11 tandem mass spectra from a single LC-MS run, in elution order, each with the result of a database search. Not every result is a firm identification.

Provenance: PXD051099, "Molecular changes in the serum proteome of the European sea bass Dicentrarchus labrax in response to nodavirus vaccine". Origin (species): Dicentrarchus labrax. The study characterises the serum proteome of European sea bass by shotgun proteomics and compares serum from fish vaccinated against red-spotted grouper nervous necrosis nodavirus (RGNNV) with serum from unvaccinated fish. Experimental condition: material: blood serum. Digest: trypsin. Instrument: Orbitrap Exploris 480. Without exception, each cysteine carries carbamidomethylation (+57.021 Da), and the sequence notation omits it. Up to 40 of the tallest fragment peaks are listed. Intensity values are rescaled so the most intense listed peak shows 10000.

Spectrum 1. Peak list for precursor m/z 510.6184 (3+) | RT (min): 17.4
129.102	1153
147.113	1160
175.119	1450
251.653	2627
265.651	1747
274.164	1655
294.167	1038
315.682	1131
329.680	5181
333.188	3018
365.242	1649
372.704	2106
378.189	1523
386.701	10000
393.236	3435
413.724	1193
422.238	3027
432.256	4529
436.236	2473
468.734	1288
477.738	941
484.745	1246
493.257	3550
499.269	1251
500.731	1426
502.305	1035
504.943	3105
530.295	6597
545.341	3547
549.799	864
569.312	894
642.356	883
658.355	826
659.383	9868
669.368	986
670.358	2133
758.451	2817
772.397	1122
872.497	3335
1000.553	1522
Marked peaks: 175.119 (y1); 265.651 (b4^2+); 294.167 (b2); 329.680 (b5^2+); 333.188 (y3); 365.242 (a3); 378.189 (b6-17^2+); 386.701 (b6^2+); 393.236 (b3); 432.256 (y4); 436.236 (b7^2+); 484.745 (b8-17^2+); 493.257 (b8^2+); 504.943 (prec-17^3+); 530.295 (b4); 545.341 (y5); 549.799 (b9^2+); 569.312 (y10^2+); 642.356 (y6-17); 658.355 (b5); 659.383 (y6); 669.368 (b12-18^2+); 758.451 (y7); 772.397 (b6); 872.497 (y8); 1000.553 (y9)
Peptide call: RHVHQNVNLVTGR 0.99
Modifications: none | Calculated monoisotopic mass: 1528.8335 Da | Mass error: -0.1 ppm | Share of listed intensity explained: 78%

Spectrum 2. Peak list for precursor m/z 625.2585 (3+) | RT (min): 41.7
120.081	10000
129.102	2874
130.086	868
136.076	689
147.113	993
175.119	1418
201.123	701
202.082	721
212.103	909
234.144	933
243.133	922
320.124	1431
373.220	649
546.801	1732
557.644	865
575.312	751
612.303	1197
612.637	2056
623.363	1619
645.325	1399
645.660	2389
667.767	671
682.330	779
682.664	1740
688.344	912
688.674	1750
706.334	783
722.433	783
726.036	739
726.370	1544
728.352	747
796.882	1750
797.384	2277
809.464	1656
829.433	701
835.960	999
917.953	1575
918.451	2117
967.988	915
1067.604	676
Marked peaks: 120.081 (immonium F); 129.102 (y1-18); 130.086 (y1-17); 136.076 (immonium Y); 147.113 (y1); 234.144 (y2); 706.334 (y6)
Peptide call: M(+15.99)EHFYCFHGHMFSK 0.40; else MEH(+15.99)FYCFHGHMFSK 0.05; else MEHFYCFH(+15.99)GHMFSK 0.05

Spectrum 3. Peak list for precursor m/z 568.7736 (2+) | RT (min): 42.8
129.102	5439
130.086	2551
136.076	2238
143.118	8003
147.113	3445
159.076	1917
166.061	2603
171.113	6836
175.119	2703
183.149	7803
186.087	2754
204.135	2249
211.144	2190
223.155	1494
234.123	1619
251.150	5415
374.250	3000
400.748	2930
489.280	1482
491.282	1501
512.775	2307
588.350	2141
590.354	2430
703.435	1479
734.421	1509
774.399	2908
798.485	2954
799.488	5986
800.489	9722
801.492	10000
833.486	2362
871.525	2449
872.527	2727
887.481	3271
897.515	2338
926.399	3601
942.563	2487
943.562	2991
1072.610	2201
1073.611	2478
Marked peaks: 129.102 (y1-18); 130.086 (y1-17); 147.113 (y1); 183.149 (a2); 211.144 (b2); 926.399 (y7)
Peptide call: PIDCKDNFK 0.30

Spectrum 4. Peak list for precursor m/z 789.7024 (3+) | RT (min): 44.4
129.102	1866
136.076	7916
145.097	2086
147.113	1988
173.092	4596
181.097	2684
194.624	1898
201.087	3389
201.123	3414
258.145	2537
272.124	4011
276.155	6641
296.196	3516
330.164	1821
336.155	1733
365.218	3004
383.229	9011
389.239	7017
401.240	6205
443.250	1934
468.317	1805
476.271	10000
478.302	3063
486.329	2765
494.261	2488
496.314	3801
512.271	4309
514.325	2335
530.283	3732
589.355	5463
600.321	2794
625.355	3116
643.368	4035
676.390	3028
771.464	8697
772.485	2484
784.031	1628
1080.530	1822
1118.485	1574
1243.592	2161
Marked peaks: 173.092 (a2); 194.624 (y3^2+); 201.087 (b2); 272.124 (b3); 443.250 (y8^2+); 600.321 (y5); 784.031 (prec-17^3+)
Peptide call: AEALASQASCDNEIVSVPDRGR with a sodium ion in place of a proton (+21.982 Da) (unlocalised) 0.40

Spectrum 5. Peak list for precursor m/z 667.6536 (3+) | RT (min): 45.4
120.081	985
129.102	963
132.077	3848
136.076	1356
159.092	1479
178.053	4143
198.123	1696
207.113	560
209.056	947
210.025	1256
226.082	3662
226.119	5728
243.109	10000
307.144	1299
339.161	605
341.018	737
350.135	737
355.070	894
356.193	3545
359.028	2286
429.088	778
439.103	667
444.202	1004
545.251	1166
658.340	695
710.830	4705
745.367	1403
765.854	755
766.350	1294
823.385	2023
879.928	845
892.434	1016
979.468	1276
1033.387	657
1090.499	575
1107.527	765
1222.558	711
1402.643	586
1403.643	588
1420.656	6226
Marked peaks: 120.081 (immonium F); 129.102 (y1-18); 198.123 (internal PQ-28); 226.082 (b2-17); 226.119 (internal PQ); 243.109 (b2); 307.144 (y2); 356.193 (b3); 444.202 (y3); 545.251 (y4); 658.340 (y5); 710.830 (y12^2+); 745.367 (y6); 765.854 (y13-18^2+); 766.350 (y13-17^2+); 823.385 (y14^2+); 879.928 (y15^2+); 892.434 (y7); 979.468 (y8); 1090.499 (y9-17); 1107.527 (y9); 1222.558 (y10); 1402.643 (y12-18); 1403.643 (y12-18 isotope); 1420.656 (y12)
Peptide call: NQLPQPTDQSFSLTHCK 0.75

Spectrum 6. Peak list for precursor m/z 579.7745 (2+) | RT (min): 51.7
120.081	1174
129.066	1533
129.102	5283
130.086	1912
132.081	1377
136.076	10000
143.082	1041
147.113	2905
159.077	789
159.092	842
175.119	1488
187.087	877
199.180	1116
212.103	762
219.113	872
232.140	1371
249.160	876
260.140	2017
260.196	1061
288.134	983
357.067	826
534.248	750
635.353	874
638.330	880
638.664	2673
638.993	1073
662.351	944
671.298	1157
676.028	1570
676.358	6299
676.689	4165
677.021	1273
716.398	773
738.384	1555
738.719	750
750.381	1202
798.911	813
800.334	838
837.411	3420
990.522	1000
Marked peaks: 120.081 (immonium F); 136.076 (immonium Y); 159.077 (b2); 175.119 (y1); 635.353 (y5); 750.381 (y6); 837.411 (y7)
Peptide call: TGYSN(+0.98)ELAFR 0.90
Modifications: deamidation on N5 | Calculated monoisotopic mass: 1157.5353 Da | Mass error: -0.7 ppm | Share of listed intensity explained: 27%

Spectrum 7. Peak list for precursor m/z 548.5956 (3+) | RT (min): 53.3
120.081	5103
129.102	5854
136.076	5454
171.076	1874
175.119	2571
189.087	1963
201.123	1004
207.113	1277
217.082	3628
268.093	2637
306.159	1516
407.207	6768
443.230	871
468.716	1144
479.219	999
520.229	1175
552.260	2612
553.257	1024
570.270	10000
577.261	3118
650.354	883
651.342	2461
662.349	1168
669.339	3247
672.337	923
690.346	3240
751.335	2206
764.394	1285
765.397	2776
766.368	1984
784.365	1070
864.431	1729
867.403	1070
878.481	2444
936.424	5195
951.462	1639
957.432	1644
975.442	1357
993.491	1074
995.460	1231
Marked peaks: 120.081 (immonium F); 136.076 (immonium Y); 171.076 (internal ST(-18.01)); 175.119 (y1); 201.123 (internal LS); 306.159 (y2); 407.207 (y3); 468.716 (y8-18^2+); 479.219 (b9-18^2+); 552.260 (y4-18); 570.270 (y4); 577.261 (b5); 662.349 (a6); 669.339 (y5); 672.337 (b6-18); 690.346 (b6); 784.365 (y6); 867.403 (y7); 936.424 (y8-18); 957.432 (b9-18); 975.442 (b9)
Peptide call: KFEDGLST(-18.01)DVYTMR 0.65; else KFEDGLSTD(-18.01)VYTMR 0.15; else KFEDGLS(-18.01)TDVYTMR 0.10

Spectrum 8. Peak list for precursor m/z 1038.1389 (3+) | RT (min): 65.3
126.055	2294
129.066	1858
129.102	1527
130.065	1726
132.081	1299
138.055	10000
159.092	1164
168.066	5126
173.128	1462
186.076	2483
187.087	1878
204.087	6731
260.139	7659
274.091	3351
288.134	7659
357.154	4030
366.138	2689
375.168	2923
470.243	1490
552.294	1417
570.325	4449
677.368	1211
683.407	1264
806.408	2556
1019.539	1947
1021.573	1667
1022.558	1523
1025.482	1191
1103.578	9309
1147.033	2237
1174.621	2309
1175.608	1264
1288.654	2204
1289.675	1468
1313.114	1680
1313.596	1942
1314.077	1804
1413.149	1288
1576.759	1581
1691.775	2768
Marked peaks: 129.066 (internal GA); 129.102 (y1-18); 159.092 (immonium W); 260.139 (a2); 288.134 (b2); 357.154 (b3-18); 375.168 (b3); 470.243 (b4-18); 552.294 (y9^2+); 677.368 (y5); 806.408 (y6); 1025.482 (y18^2+); 1103.578 (y9); 1147.033 (y21^2+); 1174.621 (y10); 1288.654 (y11); 1413.149 (y26^2+); 1576.759 (y13); 1691.775 (y14)
Peptide call: TWSINSMGADGTTVDCQNAPTVEECLKK 0.90
Modifications: only the fixed ones | Calculated monoisotopic mass: 3111.3947 Da | Mass error: +0.0 ppm | Share of listed intensity explained: 49%

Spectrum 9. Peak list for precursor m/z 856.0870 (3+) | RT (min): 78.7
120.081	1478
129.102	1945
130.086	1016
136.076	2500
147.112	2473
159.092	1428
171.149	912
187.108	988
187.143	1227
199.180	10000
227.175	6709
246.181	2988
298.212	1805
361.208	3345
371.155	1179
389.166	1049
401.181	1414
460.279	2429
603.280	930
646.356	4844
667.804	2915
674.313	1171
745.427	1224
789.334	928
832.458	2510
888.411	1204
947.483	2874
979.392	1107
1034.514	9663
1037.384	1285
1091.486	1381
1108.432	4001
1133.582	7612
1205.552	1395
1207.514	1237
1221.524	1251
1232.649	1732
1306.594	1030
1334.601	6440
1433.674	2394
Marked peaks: 129.102 (y1-18); 130.086 (y1-17); 136.076 (immonium Y); 147.112 (y1); 159.092 (immonium W); 187.108 (internal VS); 199.180 (a2); 227.175 (b2); 246.181 (y2); 298.212 (b3); 361.208 (y3); 389.166 (internal VSDS); 401.181 (internal WVD); 460.279 (y4); 603.280 (b10^2+); 646.356 (y5); 667.804 (b11^2+); 745.427 (y6); 832.458 (y7); 947.483 (y8); 1034.514 (y9); 1133.582 (y10); 1205.552 (b10); 1232.649 (y11); 1334.601 (b11); 1433.674 (b12)
Peptide call: ILAYYHTN(+0.98)NNEVVSDSVWVDVK 0.40; else ILAYYHTNN(+0.98)NEVVSDSVWVDVK 0.30; else ILAYYHTNNN(+0.98)EVVSDSVWVDVK 0.20

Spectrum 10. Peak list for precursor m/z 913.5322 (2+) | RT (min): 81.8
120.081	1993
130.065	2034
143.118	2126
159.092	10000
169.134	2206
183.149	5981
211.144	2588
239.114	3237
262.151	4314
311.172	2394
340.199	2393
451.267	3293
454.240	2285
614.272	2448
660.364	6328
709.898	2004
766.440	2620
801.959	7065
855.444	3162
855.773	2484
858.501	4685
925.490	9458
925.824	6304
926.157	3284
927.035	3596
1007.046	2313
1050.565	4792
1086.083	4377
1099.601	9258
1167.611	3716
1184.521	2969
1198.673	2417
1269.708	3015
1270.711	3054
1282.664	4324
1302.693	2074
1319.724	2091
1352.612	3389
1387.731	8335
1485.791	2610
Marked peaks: 143.118 (a2); 1099.601 (y9); 1198.673 (y10); 1269.708 (y11); 1270.711 (y11 isotope)
Peptide call: GIISALAVPLLEEEKNK as its M+2 isotope 0.60

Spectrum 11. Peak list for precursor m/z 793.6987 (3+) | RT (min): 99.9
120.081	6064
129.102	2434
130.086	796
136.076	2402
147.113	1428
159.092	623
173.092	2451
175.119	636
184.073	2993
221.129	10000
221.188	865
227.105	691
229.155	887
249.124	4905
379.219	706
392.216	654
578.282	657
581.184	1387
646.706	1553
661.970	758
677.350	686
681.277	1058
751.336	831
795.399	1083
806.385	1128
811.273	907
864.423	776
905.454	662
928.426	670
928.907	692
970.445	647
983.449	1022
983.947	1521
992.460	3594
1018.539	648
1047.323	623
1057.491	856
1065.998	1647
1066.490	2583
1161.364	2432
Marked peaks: 120.081 (immonium F); 129.102 (y1-18); 130.086 (y1-17); 147.113 (y1); 159.092 (immonium W); 221.129 (a2); 227.105 (internal PE); 249.124 (b2); 392.216 (y4); 578.282 (y6); 661.970 (y17^3+); 677.350 (y7); 806.385 (y8); 905.454 (y9); 983.449 (y17-18^2+); 983.947 (y17-17^2+); 992.460 (y17^2+); 1018.539 (y10); 1057.491 (y18-17^2+); 1065.998 (y18^2+)
Peptide call: TFFPETWIWDLVEVGESGTK, carrying a calcium ion in place of two protons (+37.947 Da) at an undetermined site 0.40